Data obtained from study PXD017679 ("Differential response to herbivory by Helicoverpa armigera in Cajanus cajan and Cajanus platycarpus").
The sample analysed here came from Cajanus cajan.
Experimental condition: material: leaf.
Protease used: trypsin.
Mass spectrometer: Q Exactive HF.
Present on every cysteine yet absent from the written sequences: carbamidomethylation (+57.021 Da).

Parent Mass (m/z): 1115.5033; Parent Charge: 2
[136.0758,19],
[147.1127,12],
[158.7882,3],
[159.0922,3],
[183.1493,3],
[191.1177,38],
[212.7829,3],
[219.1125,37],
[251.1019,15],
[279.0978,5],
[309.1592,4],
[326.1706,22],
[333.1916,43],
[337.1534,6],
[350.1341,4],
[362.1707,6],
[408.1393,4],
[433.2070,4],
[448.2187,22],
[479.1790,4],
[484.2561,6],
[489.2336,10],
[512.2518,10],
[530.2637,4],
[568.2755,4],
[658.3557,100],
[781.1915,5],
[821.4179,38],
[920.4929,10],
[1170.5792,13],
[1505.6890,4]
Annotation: {"147.1127": "y1", "333.1916": "y2", "448.2187": "y3", "658.3557": "y5", "821.4179": "y6", "920.4929": "y7", "1170.5792": "y9", "1505.6890": "y12", "219.1125": "b2", "433.2070": "b4", "191.1177": "a2", "251.1019": "internal-YS", "279.0978": "internal-DY", "326.1706": "internal-PID", "362.1707": "internal-FVD", "408.1393": "internal-DYE", "489.2336": "internal-YPID", "512.2518": "internal-PIDW", "136.0758": "immonium Y", "159.0922": "immonium W"}
Top hit: AFVDYEDGYSYVYPIDWK
Probability correct: 99%
Other possibilities: none close
PTMs: none; Monoisotopic mass: 2228.9943 Da; Mass error: -1.0 ppm; Intensity explained: 90%; Protein: PsbP C-terminal domain-containing protein (KK1_008165, A0A151U825); Location: 86-103; Order not fixed by the main ion series: A1-F2, V3-D4, Y5-E6, D7-Y9, S10-Y11, P14-I15